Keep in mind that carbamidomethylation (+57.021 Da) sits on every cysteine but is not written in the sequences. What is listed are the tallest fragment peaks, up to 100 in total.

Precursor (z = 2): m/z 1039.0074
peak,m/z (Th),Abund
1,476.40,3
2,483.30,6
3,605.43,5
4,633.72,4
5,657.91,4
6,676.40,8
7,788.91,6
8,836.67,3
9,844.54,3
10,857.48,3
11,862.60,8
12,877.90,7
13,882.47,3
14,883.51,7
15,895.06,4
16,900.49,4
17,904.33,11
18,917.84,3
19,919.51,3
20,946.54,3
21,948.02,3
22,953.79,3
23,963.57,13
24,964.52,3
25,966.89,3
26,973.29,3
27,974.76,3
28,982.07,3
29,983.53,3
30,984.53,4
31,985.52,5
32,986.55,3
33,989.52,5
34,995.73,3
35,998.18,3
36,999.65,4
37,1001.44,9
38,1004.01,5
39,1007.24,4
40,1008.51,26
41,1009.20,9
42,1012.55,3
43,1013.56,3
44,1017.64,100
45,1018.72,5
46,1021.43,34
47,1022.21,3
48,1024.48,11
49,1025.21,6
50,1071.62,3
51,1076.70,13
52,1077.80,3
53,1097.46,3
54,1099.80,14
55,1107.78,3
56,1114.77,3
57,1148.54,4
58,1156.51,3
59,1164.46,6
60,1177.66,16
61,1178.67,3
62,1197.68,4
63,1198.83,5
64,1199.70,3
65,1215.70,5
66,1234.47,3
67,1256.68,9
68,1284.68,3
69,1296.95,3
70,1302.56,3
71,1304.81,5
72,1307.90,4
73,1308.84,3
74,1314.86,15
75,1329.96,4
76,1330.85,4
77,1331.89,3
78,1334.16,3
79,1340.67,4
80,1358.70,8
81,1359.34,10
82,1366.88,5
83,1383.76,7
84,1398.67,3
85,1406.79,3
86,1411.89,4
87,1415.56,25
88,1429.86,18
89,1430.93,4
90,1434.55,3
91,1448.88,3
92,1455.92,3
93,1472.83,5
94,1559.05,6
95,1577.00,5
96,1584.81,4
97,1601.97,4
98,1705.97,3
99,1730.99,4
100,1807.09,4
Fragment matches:
- y4, 476.40
- b5-H2O, 483.30
- y5, 605.43
- y6, 676.40
- y8, 862.60
- b8-H2O, 882.47
- b8, 900.49
- y16²⁺, 904.33
- y9-NH3, 946.54
- y9, 963.57
- y9 13C, 964.52
- b9-H2O, 983.53
- b9, 1001.44
- y10, 1076.70
- y10 13C, 1077.80
- b10, 1114.77
- y11, 1177.66
- y11 13C, 1178.67
- b11-H2O, 1197.68
- b11, 1215.70
- b12-H2O, 1284.68
- b12, 1302.56
- y12, 1314.86
- b13-H2O, 1383.76
- y13, 1429.86
- y13 13C, 1430.93
- b14, 1472.83
- y14, 1577.00
- b15, 1601.97
- y15, 1705.97
- b16, 1730.99
- y16, 1807.09
Peptide: (carb)-GAVTEFDHTLTSVAEETVK
Reliability: leaning, 70%

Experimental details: In terms of species, the sample is from Bacillus subtilis subsp. subtilis str. 168. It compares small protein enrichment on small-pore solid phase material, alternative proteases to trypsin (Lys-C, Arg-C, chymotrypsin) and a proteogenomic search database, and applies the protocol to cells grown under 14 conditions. Sample details: strain: 168 trp+; material: cells; extract: Lys-C digest; method: LTQ Orbitrap Elite, CID. Protein cleavage by trypsin. Fragmentation | CID. Expect fragment mass errors of up to 0.5 m/z.